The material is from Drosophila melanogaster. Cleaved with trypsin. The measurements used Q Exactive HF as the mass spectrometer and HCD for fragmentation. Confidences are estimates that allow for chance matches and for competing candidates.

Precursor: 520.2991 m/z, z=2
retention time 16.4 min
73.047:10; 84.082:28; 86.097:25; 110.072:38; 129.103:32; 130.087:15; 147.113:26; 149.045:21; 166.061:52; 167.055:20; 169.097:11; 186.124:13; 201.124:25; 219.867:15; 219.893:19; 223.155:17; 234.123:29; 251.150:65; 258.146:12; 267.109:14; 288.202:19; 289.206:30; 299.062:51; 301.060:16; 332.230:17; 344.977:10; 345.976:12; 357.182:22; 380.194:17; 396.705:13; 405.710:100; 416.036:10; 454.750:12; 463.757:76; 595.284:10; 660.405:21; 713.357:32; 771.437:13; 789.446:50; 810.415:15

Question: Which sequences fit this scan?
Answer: IHETNLK(cam)K
Estimated confidence: probable, 90%

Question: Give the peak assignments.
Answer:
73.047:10 n/a; 84.082:28 Imm-K-17; 86.097:25 Imm-L/I; 110.072:38 Imm-H; 129.103:32 y(1)-18; 130.087:15 y(1)-17; 147.113:26 y(1); 149.045:21 n/a; 166.061:52 n/a; 167.055:20 n/a; 169.097:11 n/a; 186.124:13 n/a; 201.124:25 n/a; 219.867:15 n/a; 219.893:19 n/a; 223.155:17 a(2); 234.123:29 n/a; 251.150:65 b(2); 258.146:12 n/a; 267.109:14 n/a; 288.202:19 n/a; 289.206:30 n/a; 299.062:51 n/a; 301.060:16 n/a; 332.230:17 y(2); 344.977:10 n/a; 345.976:12 n/a; 357.182:22 n/a; 380.194:17 b(3); 396.705:13 n/a; 405.710:100 n/a; 416.036:10 n/a; 454.750:12 y(7)-18^2; 463.757:76 y(7)^2; 595.284:10 b(5); 660.405:21 y(5); 713.357:32 n/a; 771.437:13 y(6)-18; 789.446:50 y(6); 810.415:15 n/a